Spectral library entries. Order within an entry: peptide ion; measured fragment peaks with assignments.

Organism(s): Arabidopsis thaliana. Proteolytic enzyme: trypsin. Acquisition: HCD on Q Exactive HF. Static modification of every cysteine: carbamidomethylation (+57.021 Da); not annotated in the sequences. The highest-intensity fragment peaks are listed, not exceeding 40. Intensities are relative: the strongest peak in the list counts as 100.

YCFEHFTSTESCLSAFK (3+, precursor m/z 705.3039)
102.055	14 "Imm-E"
110.072	12 "Imm-H"
120.081	41 "Imm-F"
129.102	17 "y1-H2O+"
133.043	9 "Imm-C(cam)"
136.076	100 "Imm-Y"
147.113	15 "y1+"
171.150	11
175.119	14
181.097	38
199.145	8
202.127	7
227.104	8
276.168	19
294.181	14 "y2+"
301.941	10
301.985	8
324.101	24 "b2+"
343.161	12
392.181	35
414.177	13 "FEH internal"
452.251	20 "y4+"
565.339	15 "y5+"
607.273	10 "y11-NH3++"
720.357	7
725.370	9 "y6+"
737.282	7 "b5+"
802.388	8
812.400	32 "y7+"
895.918	11 "y15++"
920.443	13
941.445	16 "y8+"
975.928	9 "y16++"
977.470	15
985.405	7 "b7+"
1022.478	7
1042.500	10 "y9+"
1129.509	12 "y10+"
1230.580	12 "y11+"
1377.663	7 "y12+"
Chance of being right: 99%

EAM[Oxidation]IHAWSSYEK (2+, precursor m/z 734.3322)
101.071	19
102.056	20 "a1+"
110.072	31 "Imm-H"
120.081	21
120.393	20
123.749	16
129.102	97 "y1-H2O+"
130.087	74 "y1-NH3+"
136.076	87 "Imm-Y"
147.113	97 "y1+"
175.119	76
221.129	58
245.072	16
249.130	23
258.147	33 "y2-H2O+"
272.171	27
276.155	19 "y2+"
301.938	62
301.980	93
330.116	18 "b3-H2O+"
338.182	100
348.123	89 "b3+"
374.101	85
445.178	22
517.284	22
526.252	23 "y4+"
598.262	20 "b5+"
613.284	34 "y5+"
669.307	22 "b6+"
669.800	23 "y11++"
693.327	84
702.341	76
716.263	24
725.329	95 "precursor-H2O++"
799.367	69 "y6+"
815.589	24
870.404	90 "y7+"
881.496	20
1007.457	98 "y8+"
1090.574	23
Chance of being right: 99%

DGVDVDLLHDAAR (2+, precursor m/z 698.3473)
102.056	9
120.081	30
129.102	43
130.065	35
130.086	19
136.076	31
143.117	18
147.112	31
173.055	19 "b2+"
175.119	22 "y1+"
208.899	63
215.102	9 "VD internal"
219.149	12
229.119	10 "DL internal"
244.128	19 "a3+"
272.124	46 "b3+"
302.064	10
302.102	21
317.193	41 "y3+"
358.909	23
371.202	22
387.151	91 "b4+"
403.627	27
432.222	39 "y4+"
455.742	12 "y8++"
458.221	10
505.272	28 "y9++"
520.277	45
562.785	44 "y10++"
569.278	97 "y5+"
640.831	21 "y12++"
682.368	62 "y6+"
689.338	21 "precursor-H2O++"
694.348	75
795.445	42 "y7+"
861.386	11
910.476	100 "y8+"
1009.539	22 "y9+"
1067.615	10
1124.570	76 "y10+"
Chance of being right: 99%